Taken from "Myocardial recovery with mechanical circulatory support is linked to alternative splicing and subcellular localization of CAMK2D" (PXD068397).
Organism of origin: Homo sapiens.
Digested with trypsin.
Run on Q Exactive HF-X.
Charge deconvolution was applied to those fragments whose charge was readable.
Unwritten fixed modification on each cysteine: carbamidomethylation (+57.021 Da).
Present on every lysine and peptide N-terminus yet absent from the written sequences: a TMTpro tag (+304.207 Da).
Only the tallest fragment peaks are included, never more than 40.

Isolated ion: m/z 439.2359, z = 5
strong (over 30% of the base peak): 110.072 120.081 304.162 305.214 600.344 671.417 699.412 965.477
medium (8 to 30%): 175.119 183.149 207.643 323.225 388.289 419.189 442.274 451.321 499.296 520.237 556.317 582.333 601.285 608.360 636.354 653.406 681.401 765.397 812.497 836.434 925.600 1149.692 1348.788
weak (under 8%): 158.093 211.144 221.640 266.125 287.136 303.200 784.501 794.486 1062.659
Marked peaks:
175.119,y1 +R
304.162,y2 +E
419.189,y3 +N[Deamidated]
520.237,y4 +T
442.274,b1 +H
221.640,b1^2
600.344,b3 +TG
699.412,b4 +V
812.497,b5 +I
158.093,y1-NH3
287.136,y2-NH3
582.333,b3-H2O
681.401,b4-H2O
794.486,b5-H2O
671.417,a4
784.501,a5
183.149,int IP-CO
211.144,int IP
266.125,int HQ
601.285,int PTHHQ
110.072,immonium H
120.081,immonium F
305.214,intact tag
Peptide matches:
1. HTGVIPTHHQFITN[Deamidated]ER | very strong, 98%
Modifications: deamidation on N14; Calculated monoisotopic mass: 2191.1459 Da; Intensity explained: 69%; Backbone bonds with an ion: 8 of 15; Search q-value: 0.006; Source protein: Sorbin and SH3 domain-containing protein 1 (SORBS1, Q9BX66); Position in protein: 761-776; Protein's organism: Homo sapiens; Order taken from the database: T2-G3, P6-I12